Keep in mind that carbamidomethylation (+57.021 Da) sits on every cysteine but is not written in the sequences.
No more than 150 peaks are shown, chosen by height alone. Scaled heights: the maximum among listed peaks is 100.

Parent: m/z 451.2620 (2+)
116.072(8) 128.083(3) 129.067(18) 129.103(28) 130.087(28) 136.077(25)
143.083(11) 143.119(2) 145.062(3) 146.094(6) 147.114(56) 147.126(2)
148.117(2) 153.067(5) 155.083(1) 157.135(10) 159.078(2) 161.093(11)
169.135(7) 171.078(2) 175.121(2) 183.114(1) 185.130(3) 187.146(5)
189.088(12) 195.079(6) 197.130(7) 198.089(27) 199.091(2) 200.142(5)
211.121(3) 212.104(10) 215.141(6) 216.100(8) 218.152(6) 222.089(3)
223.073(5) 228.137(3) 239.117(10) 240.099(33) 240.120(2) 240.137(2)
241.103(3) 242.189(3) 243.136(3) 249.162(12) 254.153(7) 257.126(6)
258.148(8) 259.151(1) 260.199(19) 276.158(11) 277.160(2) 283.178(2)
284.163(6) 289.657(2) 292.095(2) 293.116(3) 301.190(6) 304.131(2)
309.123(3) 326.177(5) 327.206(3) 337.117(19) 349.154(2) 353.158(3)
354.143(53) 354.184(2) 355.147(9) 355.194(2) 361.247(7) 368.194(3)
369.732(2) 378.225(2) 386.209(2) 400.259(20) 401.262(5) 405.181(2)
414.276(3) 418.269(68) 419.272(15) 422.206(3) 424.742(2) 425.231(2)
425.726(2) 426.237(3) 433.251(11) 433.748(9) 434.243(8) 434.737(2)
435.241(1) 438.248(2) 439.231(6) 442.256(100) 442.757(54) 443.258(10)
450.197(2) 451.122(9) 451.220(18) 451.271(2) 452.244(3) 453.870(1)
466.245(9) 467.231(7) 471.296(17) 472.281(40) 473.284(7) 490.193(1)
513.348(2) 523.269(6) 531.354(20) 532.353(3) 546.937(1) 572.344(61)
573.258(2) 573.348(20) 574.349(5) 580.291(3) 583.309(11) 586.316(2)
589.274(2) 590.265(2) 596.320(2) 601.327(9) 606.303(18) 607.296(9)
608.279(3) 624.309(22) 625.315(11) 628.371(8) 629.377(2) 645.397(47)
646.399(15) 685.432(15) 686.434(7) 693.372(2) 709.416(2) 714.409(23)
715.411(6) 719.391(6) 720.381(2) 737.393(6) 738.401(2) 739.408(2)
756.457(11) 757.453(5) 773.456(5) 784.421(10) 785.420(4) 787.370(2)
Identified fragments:
* 147.114 = y1 +K
* 260.199 = y2 +I
* 361.247 = y3 +T
* 418.269 = y4 +G
* 531.354 = y5 +L
* 645.397 = y6 +N
* 773.456 = y7 +Q
* 257.126 = b2 +QQ
* 129.103 = y1-H2O
* 130.087 = y1-NH3
* 242.189 = y2-H2O
* 400.259 = y4-H2O
* 513.348 = y5-H2O
* 628.371 = y6-NH3
* 378.225 = y7-H2O^2
* 239.117 = b2-H2O
* 240.099 = b2-NH3
* 353.158 = b3-H2O
* 354.143 = b3-NH3
* 466.245 = b4-H2O
* 467.231 = b4-NH3
* 523.269 = b5-H2O
* 624.309 = b6-H2O
* 737.393 = b7-H2O
* 442.256 = parent-H2O^2
* 159.078 = int GT
* 187.146 = int TI-CO
* 197.130 = int TI-H2O
* 200.142 = int NL-CO
* 215.141 = int TI
* 228.137 = int NL
* 386.209 = int NLGT
* 148.117 = y1 isotope
* 240.120 = b2-H2O isotope
* 241.103 = b2-NH3 isotope
* 355.147 = b3-NH3 isotope
* 401.262 = y4-H2O isotope
* 419.272 = y4 isotope
* 442.757 = parent-H2O^2 isotope
* 443.258 = parent-H2O^2 2nd isotope
* 532.353 = y5 isotope
* 625.315 = b6-H2O isotope
* 629.377 = y6-NH3 isotope
* 646.399 = y6 isotope
* 738.401 = b7-H2O isotope
Likeliest peptide: QQNLGTIK (99%)
Mods: none | Chemical formula: C38H68N12O13 | Error: +7.3 ppm | Intensity explained: 51% | Bonds covered: 7 of 7 | Protein match: Ribonucleoside-diphosphate reductase large subunit (RRM1, P23921) | Position in protein: 417-424 | Precursor neutral mass: 900.509 Da | Order not shown by the fragments: none

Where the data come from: This sample is of Homo sapiens origin. Fragmented by HCD.